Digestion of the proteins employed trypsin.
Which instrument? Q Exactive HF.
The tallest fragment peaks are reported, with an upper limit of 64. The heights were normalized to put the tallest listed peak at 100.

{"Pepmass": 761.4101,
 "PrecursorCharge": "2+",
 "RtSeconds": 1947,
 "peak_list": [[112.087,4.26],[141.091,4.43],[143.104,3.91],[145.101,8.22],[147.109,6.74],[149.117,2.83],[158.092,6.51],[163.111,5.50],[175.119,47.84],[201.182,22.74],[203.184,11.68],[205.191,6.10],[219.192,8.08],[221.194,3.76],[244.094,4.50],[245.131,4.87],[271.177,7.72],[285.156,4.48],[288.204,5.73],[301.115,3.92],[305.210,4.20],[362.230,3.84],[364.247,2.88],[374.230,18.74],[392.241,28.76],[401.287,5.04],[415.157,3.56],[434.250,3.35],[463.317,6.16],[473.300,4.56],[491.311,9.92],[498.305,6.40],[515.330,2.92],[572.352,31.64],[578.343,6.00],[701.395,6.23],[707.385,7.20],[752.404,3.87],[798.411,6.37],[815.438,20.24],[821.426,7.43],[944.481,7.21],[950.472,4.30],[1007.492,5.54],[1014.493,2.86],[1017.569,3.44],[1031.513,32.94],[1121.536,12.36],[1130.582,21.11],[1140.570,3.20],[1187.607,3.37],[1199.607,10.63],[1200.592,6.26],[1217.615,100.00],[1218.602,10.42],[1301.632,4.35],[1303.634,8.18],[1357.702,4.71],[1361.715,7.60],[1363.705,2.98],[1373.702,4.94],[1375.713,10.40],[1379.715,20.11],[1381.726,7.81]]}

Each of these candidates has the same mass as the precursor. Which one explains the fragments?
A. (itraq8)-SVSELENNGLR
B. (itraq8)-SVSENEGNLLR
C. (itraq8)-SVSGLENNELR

Final answer: B, (itraq8)-SVSENEGNLLR. Matched b and y ion counts: 10 for A, 18 for B and 8 for C.

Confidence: 99%
Peak labels: 175.12 (y1); 1031.51 (y9); 572.35 (y5); 392.24 (b1); 1130.58 (y10); 815.44 (y7); 1121.54 (b8); 491.31 (b2); 271.18 (y2-NH3); 821.43 (b5); 944.48 (y8); 707.39 (b4); 158.09 (y1-NH3); 498.31 (y4-NH3); 798.41 (y7-NH3); 701.40 (y6); 463.32 (a2); 578.34 (b3); 288.20 (y2); 1007.49 (b7); 401.29 (y3); 473.30 (b2-H2O); 244.09 (internal EN); 285.16 (internal GNL); 950.47 (b6); 112.09 (immonium R-NH3); 305.21 (whole tag); 301.12 (internal NEG); 752.40 (parent-H2O(2+)); 415.16 (internal NEGN); 515.33 (y4); 364.25 (a1); 1014.49 (y9-NH3)